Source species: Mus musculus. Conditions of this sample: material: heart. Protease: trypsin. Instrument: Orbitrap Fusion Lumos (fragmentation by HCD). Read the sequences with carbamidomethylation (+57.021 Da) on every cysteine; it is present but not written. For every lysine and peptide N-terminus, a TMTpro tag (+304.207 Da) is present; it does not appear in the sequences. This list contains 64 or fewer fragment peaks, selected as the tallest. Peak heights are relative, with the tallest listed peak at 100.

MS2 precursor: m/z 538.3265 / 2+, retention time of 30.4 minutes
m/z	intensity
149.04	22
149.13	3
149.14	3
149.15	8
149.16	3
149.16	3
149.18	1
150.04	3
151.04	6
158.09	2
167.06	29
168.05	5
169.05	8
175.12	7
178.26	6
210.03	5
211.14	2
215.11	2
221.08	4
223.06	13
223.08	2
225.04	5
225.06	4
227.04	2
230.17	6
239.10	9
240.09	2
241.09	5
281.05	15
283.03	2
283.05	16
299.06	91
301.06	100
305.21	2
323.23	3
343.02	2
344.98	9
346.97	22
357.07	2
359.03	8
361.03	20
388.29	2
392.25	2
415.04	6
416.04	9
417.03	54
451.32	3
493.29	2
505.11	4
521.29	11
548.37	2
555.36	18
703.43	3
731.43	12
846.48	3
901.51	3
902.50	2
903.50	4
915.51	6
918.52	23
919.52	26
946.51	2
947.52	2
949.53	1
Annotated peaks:
| m/z | ion |
|---|---|
| 175.12 | y1 +R |
| 555.36 | y5 |
| 392.25 | b1 +S |
| 521.29 | b2 +E |
| 731.43 | b4 +PL |
| 158.09 | y1-NH3 |
| 215.11 | y2-NH3 |
| 493.29 | a2 |
| 703.43 | a4 |
| 305.21 | tag ion |
What it could be: {"SEPLIGR": 0.90}
Precursor mass error: +2.5 ppm
Bonds covered: 4 of 6
Protein: Fibronectin (Fn1, P11276)
Position in protein: 2072-2078
Taxon: Mus musculus